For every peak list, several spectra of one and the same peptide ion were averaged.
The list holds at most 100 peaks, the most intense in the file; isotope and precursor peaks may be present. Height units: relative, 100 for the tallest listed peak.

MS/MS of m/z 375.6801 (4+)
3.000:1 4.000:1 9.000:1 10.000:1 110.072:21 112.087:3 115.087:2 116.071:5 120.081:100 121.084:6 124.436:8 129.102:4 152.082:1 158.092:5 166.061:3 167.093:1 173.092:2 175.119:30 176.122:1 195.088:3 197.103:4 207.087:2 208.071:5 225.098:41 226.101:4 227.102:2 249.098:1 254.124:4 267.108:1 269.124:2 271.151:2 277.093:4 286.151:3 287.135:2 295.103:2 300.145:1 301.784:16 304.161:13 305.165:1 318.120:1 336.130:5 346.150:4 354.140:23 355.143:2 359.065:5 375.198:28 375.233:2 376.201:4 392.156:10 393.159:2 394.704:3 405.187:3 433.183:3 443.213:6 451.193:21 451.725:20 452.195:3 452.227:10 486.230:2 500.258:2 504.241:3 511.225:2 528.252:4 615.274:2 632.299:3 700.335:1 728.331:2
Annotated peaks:
110.072,Imm-H
112.087,Imm-R-NH3
120.081,Imm-F
121.084,Imm-F iso1
158.092,y1-NH3+
175.119,y1+
176.122,y1+ iso1
197.103,a2+
207.087,b2-H2O+
225.098,b2+
226.101,b2+ iso1
227.102,int(EP)
249.098,int(HE-H2O)
267.108,int(HE)
271.151,int(NR)
286.151,y2-H2O+
287.135,y2-NH3+
304.161,y2+
305.165,y2+ iso1
336.130,b3-H2O+
354.140,b3+
355.143,b3+ iso1
394.704,y6++
433.183,b4-H2O+
443.213,y7-NH3++
451.193,b4+
451.725,y7++
452.195,b4+ iso1
452.227,y7++ iso1
486.230,y4-H2O+
504.241,y4+
511.225,int(HEPF)
528.252,int(NRQE)
615.274,y5-NH3+
632.299,y5+
Interpretation: SHEPFNRQEAER (99%)
Modifications: none | Formula: C62H94N22O22 | Matched intensity: 73% | Backbone bonds with an ion: 9 of 11 | Order taken from the database: S1-H2, E9-A10

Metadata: The sample was obtained from Escherichia coli. Precursors were fragmented using HCD.